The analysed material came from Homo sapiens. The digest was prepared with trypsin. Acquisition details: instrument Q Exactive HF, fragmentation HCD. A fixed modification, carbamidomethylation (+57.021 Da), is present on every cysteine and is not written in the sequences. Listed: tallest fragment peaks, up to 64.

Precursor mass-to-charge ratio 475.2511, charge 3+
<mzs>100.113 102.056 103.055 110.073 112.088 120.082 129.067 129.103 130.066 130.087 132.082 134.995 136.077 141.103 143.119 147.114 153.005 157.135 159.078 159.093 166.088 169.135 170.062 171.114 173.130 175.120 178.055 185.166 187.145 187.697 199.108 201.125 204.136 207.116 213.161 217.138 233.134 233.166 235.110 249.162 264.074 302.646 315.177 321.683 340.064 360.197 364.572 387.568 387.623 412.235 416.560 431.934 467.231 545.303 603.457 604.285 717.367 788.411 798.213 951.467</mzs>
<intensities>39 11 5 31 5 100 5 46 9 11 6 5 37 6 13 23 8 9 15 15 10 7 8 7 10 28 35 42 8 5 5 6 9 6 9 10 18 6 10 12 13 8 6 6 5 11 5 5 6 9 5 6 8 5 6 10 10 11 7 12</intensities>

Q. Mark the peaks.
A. y(1) +R 175.12 | y(3) +YE 467.23 | y(4) +H 604.29 | y(4)++ 302.65 | y(5) +L 717.37 | y(6) +A 788.41 | y(7) +Y 951.47 | b(2) +LV 213.16 | b(3) +M[Oxidation] 360.20 | a(2) 185.17 | imm E 102.06 | imm H 110.07 | imm R-NH3 112.09 | imm Y 136.08

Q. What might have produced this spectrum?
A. LVM[Oxidation]LYALHYER - 0.99